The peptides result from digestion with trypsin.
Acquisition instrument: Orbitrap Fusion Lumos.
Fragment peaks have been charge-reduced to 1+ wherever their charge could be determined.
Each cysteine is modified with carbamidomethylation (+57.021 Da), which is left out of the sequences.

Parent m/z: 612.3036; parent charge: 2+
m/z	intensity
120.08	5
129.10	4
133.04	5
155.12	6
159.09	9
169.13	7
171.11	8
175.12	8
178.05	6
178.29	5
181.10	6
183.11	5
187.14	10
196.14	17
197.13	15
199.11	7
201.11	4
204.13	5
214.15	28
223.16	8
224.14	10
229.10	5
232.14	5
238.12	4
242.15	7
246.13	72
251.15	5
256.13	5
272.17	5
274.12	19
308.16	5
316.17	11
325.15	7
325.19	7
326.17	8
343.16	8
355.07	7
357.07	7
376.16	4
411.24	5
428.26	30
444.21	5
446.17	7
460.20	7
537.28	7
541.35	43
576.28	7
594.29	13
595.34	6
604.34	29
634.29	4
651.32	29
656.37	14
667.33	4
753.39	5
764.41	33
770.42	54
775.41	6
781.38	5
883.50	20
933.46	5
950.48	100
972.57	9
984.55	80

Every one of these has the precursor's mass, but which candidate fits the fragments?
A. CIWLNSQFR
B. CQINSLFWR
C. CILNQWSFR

Option A, CIWLNSQFR. Matched b and y ions: 7 for A, 1 for B and 3 for C.

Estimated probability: 0.99
Assigned peaks:
ion	m/z
y1	175.12
y4	537.28
y5	651.32
y6	764.41
y7	950.48
b2	274.12
b3	460.20
y5-17	634.29
y7-17	933.46
a1	133.04
a2	246.13
imm F	120.08
imm W	159.09